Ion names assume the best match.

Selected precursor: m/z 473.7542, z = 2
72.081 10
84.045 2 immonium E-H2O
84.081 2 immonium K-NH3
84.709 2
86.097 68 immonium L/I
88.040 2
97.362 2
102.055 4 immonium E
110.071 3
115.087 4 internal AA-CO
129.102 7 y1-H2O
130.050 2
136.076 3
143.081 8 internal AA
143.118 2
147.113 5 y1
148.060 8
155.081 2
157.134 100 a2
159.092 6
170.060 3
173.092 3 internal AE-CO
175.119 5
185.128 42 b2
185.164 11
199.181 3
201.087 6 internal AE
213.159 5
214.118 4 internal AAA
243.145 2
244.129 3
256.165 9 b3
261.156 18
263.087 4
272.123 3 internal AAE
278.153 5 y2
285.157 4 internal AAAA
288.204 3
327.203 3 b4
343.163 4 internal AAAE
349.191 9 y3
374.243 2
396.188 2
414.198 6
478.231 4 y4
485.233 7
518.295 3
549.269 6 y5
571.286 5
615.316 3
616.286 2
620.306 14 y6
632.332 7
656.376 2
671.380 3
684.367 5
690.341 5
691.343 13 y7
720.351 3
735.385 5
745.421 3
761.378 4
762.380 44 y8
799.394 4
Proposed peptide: AIAAAAEAMK
How sure: very high, 99%
Close rivals: -
Molecular formula: C40H71N11O13S
Theoretical neutral mass: 945.4954 Da
Precursor error: -1.6 ppm
Share of listed intensity explained: 69%
Protein's organism: Paracoccus denitrificans
Precursor neutral mass: 945.494 Da
Stretches of unproven order: A1-I2

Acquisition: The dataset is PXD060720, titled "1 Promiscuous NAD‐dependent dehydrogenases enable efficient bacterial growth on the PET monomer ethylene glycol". The sample originates from Paracoccus denitrificans SD1. Sample conditions: material: cells. Proteolysis: trypsin. Acquired on Orbitrap Exploris 480 with HCD.